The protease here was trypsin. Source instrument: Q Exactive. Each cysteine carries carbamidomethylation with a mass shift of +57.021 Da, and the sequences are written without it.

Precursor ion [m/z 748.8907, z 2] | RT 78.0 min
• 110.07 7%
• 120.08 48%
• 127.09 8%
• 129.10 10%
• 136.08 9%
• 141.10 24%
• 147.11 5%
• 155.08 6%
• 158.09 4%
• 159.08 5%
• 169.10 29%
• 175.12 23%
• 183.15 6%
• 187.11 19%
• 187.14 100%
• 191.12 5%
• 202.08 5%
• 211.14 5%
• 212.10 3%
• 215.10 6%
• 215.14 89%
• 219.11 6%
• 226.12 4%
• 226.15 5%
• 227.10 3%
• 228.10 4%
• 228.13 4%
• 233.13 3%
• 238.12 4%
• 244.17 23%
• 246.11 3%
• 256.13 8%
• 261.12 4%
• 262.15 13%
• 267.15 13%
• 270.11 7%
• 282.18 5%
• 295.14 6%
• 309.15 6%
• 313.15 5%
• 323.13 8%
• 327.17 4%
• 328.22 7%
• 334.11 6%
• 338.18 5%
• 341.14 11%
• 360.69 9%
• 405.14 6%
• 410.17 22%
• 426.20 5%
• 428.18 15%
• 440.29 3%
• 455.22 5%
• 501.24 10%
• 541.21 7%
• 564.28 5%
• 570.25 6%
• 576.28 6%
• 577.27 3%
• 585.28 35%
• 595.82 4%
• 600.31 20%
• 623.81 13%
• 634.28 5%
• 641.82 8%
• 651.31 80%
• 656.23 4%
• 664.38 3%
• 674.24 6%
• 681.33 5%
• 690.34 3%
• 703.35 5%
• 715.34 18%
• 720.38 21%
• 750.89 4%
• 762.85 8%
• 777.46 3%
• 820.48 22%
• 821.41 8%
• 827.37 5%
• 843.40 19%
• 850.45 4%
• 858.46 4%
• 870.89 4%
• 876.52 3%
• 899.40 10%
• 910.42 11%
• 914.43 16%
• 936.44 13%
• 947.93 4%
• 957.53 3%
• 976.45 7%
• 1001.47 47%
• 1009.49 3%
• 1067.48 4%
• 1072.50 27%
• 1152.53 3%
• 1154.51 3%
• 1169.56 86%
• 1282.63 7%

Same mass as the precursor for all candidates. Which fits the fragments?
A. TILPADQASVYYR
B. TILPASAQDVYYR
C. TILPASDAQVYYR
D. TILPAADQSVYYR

Answer: B, TILPASAQDVYYR.

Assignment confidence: near certain
Ions assigned: 187.14 a(2), 215.14 b(2), 1169.56 y(10), 1001.47 y(8), 585.28 y(10)²⁺, 169.10 int. PA, 1072.50 y(9), 141.10 int. PA-CO, 175.12 y(1), 600.31 y(4), 843.40 y(6), 187.11 int. DV-CO, 715.34 y(5), 914.43 y(7), 501.24 y(3), 136.08 immonium Y, 256.13 int. PAS, 641.82 y(11)²⁺, 1282.63 y(11), 328.22 b(3), 576.28 y(10)-H2O²⁺, 215.10 int. DV, 570.25 int. PASAQD, 183.15 int. LP-CO, 338.18 y(2), 455.22 int. PASAQ, 159.08 int. AS, 282.18 int. LPA, 211.14 int. LP, 238.12 int. PAS-H2O, 327.17 int. PASA, 158.09 y(1)-NH3, 1152.53 y(10)-NH3